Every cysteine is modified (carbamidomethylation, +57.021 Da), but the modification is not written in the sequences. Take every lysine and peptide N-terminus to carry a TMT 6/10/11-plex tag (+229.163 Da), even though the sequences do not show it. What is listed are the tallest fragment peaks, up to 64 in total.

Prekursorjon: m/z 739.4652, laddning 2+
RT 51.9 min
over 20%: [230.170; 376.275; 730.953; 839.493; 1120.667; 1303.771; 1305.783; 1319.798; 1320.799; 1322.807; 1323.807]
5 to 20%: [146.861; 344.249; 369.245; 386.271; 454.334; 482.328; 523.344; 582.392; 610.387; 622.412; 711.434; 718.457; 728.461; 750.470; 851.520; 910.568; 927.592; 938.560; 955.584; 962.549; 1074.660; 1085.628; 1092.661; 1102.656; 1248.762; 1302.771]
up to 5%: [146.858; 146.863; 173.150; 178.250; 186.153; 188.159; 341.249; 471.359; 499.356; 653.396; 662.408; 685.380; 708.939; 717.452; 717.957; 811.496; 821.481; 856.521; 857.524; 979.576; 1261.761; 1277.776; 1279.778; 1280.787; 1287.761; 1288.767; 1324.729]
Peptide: RLQTQVFK
Match probability: 0.99
Formula: C62[13C]8H118N16[15N]2O16
Calculated monoisotopic mass: 1476.9182 Da
Precursor error: -1.6 ppm
Share of listed intensity explained: 40%
Bonds covered: 7 of 7
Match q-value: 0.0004
Fragment ions: 230.17 cleaved tag; 376.28 y1; 386.27 b1; 471.36 a2; 482.33 b2-NH3; 499.36 b2; 523.34 y2; 610.39 b3-NH3; 622.41 y3; 711.43 b4-NH3; 728.46 b4; 730.95 precursor-NH3++; 750.47 y4; 839.49 b5-NH3; 851.52 y5; 856.52 b5; 857.52 b5 isotope; 927.59 a6; 938.56 b6-NH3; 955.58 b6; 962.55 y6-NH3; 979.58 y6; 1074.66 a7; 1085.63 b7-NH3; 1092.66 y7; 1102.66 b7

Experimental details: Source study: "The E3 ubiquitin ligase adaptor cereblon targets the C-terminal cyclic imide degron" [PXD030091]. The study covers Homo sapiens and Bos taurus. Conditions of this sample: strain: MM.1S; material: cells. The digesting enzyme was trypsin. Fragmentation: HCD; instrument: Orbitrap Fusion Lumos.